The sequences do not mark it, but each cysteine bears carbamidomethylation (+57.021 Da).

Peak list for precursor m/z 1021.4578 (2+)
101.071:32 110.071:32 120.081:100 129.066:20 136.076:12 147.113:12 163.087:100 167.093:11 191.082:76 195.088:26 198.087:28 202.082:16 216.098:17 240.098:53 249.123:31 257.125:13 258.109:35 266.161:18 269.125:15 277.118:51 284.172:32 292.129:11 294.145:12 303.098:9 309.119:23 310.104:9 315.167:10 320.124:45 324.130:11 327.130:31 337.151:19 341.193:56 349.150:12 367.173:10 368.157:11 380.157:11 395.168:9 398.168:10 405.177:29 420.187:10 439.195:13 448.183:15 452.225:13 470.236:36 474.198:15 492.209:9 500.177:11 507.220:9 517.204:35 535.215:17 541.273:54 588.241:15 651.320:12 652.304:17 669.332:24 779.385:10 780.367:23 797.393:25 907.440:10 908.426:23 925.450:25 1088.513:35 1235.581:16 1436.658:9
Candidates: {"[Carbamyl]-FEQSASNFYQQQAEGHK": "very strong"}
Molecular formula: C88H124N26O31; Theoretical neutral mass: 2040.8926 Da; Error: +4.1 ppm; Explained intensity: 78%; Bond coverage: 15 of 16; Source protein: Bridging integrator 2 (BIN2, Q9UBW5); Location: 43-59; Organism: Homo sapiens; Measured neutral mass: 2040.901 Da; Residues whose order the peaks leave open: S6-N7
Identified fragments: 147.11 -> y(1) +K, 284.17 -> y(2) +H, 341.19 -> y(3) +G, 470.24 -> y(4) +E, 541.27 -> y(5) +A, 669.33 -> y(6) +Q, 797.39 -> y(7) +Q, 925.45 -> y(8) +Q, 1088.51 -> y(9) +Y, 1235.58 -> y(10) +F, 1436.66 -> y(12) +SN, 191.08 -> b(1) +[Carbamyl]-F, 320.12 -> b(2) +E, 448.18 -> b(3) +Q, 535.22 -> b(4) +S, 266.16 -> y(2)-H2O, 452.23 -> y(4)-H2O, 651.32 -> y(6)-H2O, 652.30 -> y(6)-NH3, 779.39 -> y(7)-H2O, 780.37 -> y(7)-NH3, 907.44 -> y(8)-H2O, 908.43 -> y(8)-NH3, 517.20 -> b(4)-H2O, 588.24 -> b(5)-H2O, 163.09 -> a(1), 292.13 -> a(2), 420.19 -> a(3), 507.22 -> a(4), 167.09 -> int. GH-CO, 195.09 -> int. GH, 198.09 -> int. QS-H2O, 202.08 -> int. SN, 216.10 -> int. QS, 240.10 -> int. EQ-H2O, 257.13 -> int. QQ, 258.11 -> int. EQ, 324.13 -> int. EGH, 349.15 -> int. SNF, 395.17 -> int. AEGH, 439.20 -> int. FYQ, 101.07 -> Imm-Q, 110.07 -> Imm-H, 120.08 -> Imm-F, 136.08 -> Imm-Y

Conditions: Sampled organism(s): Homo sapiens. enzyme=trypsin. Fragmentation: HCD.